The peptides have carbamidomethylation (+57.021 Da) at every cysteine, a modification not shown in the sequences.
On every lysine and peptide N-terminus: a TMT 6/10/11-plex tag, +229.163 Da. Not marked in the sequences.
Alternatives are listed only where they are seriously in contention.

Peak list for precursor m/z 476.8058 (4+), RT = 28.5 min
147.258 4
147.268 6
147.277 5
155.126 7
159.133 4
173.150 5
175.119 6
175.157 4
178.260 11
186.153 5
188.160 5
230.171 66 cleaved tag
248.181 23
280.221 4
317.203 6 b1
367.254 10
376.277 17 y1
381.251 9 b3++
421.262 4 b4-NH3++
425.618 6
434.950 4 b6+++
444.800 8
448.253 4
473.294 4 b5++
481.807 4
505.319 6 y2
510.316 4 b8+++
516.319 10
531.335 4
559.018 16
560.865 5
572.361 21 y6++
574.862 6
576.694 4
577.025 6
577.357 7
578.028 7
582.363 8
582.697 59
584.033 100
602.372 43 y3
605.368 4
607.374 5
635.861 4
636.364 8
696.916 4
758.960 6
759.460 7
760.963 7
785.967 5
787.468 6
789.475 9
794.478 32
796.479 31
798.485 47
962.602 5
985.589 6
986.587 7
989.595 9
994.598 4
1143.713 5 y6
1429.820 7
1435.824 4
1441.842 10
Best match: SSKPSKPEK
Assignment confidence: 99%
Next best: none in contention
Formula: C74[13C]16H154N16[15N]4O23 | Error: +1.4 ppm | Intensity explained: 25% | Bonds covered: 6 of 8

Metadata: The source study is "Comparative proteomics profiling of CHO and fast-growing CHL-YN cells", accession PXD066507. The sample originates from Cricetulus griseus. Conditions of this sample: tmt channels: CHO-K1-IgG cells, CHL-YN-IgG cells, lung tissue (triplicates); fraction: 24. enzyme=trypsin. Fragmentation: HCD; instrument: Orbitrap Fusion Lumos.